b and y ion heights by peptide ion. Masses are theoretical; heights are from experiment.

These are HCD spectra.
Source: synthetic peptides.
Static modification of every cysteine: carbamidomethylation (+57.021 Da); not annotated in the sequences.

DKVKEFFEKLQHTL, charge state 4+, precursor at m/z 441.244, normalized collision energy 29
(132.1019 51%) <y1>
(233.1496 78%) <y2>
(236.1499 7%) <b4(2+)>
(244.1292 43%) <b2>
(300.6712 40%) <b5(2+)>
(306.1792 15%) <y5(2+)>
(339.1906 8%) <y8(3+)>
(343.1976 45%) <b3>
(370.2085 28%) <y3>
(374.2054 18%) <b6(2+)>
(388.2133 14%) <y9(3+)>
(422.2361 9%) <b10(3+)>
(434.7480 40%) <y7(2+)>
(447.7396 8%) <b7(2+)>
(471.2926 15%) <b4>
(473.9259 21%) <y11(3+)>
(498.2671 29%) <y4>
(506.9487 100%) <y12(3+)>
(508.2822 99%) <y8(2+)>
(510.6086 74%) <b12(3+)>
(544.2911 84%) <b13(3+)>
(549.6470 18%) <y13(3+)>
(576.3084 11%) <b9(2+)>
(581.8164 58%) <y9(2+)>
(600.3351 8%) <b5>
(611.3511 22%) <y5>
(646.3377 34%) <y10(2+)>
(696.8797 6%) <b11(2+)>
(710.3852 20%) <y11(2+)>
(739.4461 11%) <y6>
(747.4036 5%) <b6>
(765.4092 6%) <b12(2+)>
(868.4887 8%) <y7>
(894.4720 5%) <b7>
(1023.5146 5%) <b8>

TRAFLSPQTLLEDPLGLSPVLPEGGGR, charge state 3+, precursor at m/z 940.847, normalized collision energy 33
(175.1190 23%) <y1>
(346.1833 12%) <y4>
(441.2456 12%) <y9(2+)>
(501.7720 10%) <b9(2+)>
(572.2787 60%) <y6>
(589.3456 11%) <b5>
(674.8828 11%) <y14(2+)>
(676.3777 27%) <b6>
(685.3628 14%) <y7>
(785.4172 11%) <b14(2+)>
(881.4839 100%) <y9>
(901.4890 14%) <b8>
(968.5160 52%) <y10>
(1002.5367 24%) <b9>
(1081.6000 14%) <y11>
(1115.6207 23%) <b10>
(1116.5972 14%) <y22(2+)>
(1138.6215 36%) <y12>
(1173.6570 21%) <b22(2+)>
(1348.7583 38%) <y14>
(1472.7744 45%) <b13>

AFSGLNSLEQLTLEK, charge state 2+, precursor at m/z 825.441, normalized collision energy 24
(147.1128 15%) <y1>
(219.1128 30%) <b2>
(276.1554 20%) <y2>
(306.1448 14%) <b3>
(363.1663 12%) <b4>
(389.2395 27%) <y3>
(476.2504 28%) <b5>
(490.2871 39%) <y4>
(587.8193 5%) <y10(2+)>
(590.2933 15%) <b6>
(603.3712 17%) <y5>
(644.3614 4%) <y11(2+)>
(672.8721 6%) <y12(2+)>
(677.3253 7%) <b7>
(716.3881 48%) <y13(2+)>
(731.4298 23%) <y6>
(789.9223 10%) <y14(2+)>
(790.4094 12%) <b8>
(860.4724 55%) <y7>
(919.4520 5%) <b9>
(973.5565 36%) <y8>
(1047.5105 5%) <b10>
(1060.5885 59%) <y9>
(1160.5946 8%) <b11>
(1174.6313 100%) <y10>
(1261.6423 4%) <b12>
(1287.7155 13%) <y11>
(1344.7369 24%) <y12>
(1374.7263 2%) <b13>
(1431.7689 31%) <y13>
(1503.7689 3%) <b14>

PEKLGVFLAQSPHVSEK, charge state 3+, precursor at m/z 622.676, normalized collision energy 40
(147.1128 64%) <y1>
(227.1026 66%) <b2>
(276.1554 10%) <y2>
(300.1610 20%) <y5(2+)>
(348.6874 14%) <y6(2+)>
(355.1976 37%) <b3>
(363.1874 59%) <y3>
(386.2236 6%) <b7(2+)>
(442.7657 6%) <b8(2+)>
(462.2558 46%) <y4>
(468.2816 22%) <b4>
(525.3031 13%) <b5>
(599.3148 39%) <y5>
(624.3715 17%) <b6>
(696.3675 100%) <y6>
(771.4399 26%) <b7>
(783.3995 44%) <y7>
(911.4581 18%) <y8>
(982.4952 37%) <y9>
(1095.5793 11%) <y10>
(1242.6477 9%) <y11>